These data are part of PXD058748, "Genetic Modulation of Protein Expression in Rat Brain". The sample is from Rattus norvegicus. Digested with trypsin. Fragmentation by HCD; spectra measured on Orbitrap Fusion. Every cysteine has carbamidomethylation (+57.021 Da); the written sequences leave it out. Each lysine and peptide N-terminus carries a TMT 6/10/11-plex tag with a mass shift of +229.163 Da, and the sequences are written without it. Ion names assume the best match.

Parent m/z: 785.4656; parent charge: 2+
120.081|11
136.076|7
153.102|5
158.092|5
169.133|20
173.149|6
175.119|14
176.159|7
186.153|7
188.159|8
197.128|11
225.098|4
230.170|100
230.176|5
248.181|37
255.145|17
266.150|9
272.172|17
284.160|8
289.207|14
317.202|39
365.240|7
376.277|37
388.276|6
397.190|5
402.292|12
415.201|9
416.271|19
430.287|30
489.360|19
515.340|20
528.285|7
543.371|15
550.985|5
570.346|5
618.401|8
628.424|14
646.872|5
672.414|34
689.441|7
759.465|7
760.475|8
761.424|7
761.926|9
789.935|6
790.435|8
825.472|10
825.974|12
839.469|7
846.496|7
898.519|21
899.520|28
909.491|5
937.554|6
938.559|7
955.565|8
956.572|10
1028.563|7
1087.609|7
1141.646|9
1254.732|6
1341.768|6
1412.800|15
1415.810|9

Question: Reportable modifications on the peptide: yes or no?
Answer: No, none.

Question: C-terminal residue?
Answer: Arginine, i.e. R.

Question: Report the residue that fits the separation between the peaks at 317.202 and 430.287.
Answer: Subtraction gives 113.085, which matches the residue mass of leucine or isoleucine (L/I) (113.084).

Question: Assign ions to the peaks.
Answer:
y1: 175.119
y2: 272.172
y8: 898.519
b1: 317.202
b2: 430.287
b3: 543.371
b4: 672.414
b7: 955.565
y1-NH3: 158.092
y2-NH3: 255.145
b7-H2O: 937.554
a1: 289.207
a2: 402.292
PVS-H2O internal: 266.150
PVS internal: 284.160
PVSM internal: 415.201
PVSMI internal: 528.285
cleaved tag: 230.170

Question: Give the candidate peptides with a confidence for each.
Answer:
1) SLIEPVSMIVPR	99%

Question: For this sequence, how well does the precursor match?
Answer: With a calculated m/z of 785.4654, the error comes to +0.2 ppm.

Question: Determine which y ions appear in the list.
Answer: y1, y2 and y8.

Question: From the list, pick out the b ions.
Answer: b1, b2, b3, b4 and b7.